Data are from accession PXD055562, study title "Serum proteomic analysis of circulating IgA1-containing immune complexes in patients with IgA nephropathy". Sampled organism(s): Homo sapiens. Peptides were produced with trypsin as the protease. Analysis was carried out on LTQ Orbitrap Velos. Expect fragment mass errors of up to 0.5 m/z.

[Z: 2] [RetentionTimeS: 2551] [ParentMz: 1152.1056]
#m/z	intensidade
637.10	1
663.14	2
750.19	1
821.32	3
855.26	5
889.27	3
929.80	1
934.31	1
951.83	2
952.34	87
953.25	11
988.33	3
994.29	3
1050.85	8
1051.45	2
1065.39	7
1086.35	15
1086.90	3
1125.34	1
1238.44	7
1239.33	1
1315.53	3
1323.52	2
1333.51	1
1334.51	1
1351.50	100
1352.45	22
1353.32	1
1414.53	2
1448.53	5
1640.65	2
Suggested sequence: SGNTFRPEVHLLPPPSEELAL 0.99
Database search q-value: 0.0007
Termini: one end was not made by the enzyme
Marked peaks:
b12	1351.50
y9	952.34
b12+i	1352.45
b20²⁺	1086.35
y9+i	953.25
b19²⁺	1050.85
b11	1238.44
y10	1065.39
y8	855.26
b13	1448.53
y15²⁺	821.32
b18²⁺	994.29
b9	988.33
y12	1315.53
b8	889.27
b6	663.14
b12-NH3	1334.51
b10	1125.34
b11+i	1239.33
b12-H2O	1333.51